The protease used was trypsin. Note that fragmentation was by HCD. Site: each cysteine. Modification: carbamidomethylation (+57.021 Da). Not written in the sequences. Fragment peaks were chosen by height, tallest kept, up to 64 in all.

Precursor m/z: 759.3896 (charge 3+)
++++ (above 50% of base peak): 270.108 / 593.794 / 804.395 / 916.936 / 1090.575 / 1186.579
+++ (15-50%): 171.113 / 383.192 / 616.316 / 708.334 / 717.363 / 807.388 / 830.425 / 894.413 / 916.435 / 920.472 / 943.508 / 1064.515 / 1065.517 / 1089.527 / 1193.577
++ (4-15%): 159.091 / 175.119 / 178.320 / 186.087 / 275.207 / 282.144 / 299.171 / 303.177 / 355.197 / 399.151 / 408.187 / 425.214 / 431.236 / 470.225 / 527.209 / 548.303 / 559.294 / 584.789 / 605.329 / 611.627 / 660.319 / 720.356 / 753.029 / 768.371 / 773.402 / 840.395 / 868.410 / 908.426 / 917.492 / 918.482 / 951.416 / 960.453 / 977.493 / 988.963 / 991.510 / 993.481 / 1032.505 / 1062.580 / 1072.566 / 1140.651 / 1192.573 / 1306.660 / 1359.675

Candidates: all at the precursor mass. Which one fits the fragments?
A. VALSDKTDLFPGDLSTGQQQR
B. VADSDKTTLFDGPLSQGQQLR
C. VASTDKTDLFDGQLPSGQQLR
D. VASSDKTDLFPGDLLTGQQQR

A, that is, VALSDKTDLFPGDLSTGQQQR.

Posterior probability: 0.99
Ion assignments: 804.395 y_7+, 593.794 y_11++, 1186.579 y_11+, 1090.575 b_10+, 270.108 internal PGD, 717.363 y_6+, 616.316 y_5+, 943.508 b_9+, 1089.527 y_10+, 830.425 b_8+, 383.192 internal PGDL, 171.113 b_2+, 1032.505 y_9+, 584.789 y_11-H2O++, 1359.675 b_13+, 1072.566 b_10-H2O+, 431.236 y_3+, 559.294 y_4+, 303.177 y_2+, 175.119 y_1+, 1062.580 a_10+, 470.225 internal PGDLS
Probable co-eluting peptide: QGLGSPGDEQLQAVWCSADKK [z=3] - 186.087 b_2+, 275.207 y_2+, 299.171 b_3+, 548.303 y_5+, 708.334 y_6+, 894.413 y_7+, 993.481 y_8+, 1064.515 y_9+, 1192.573 y_10+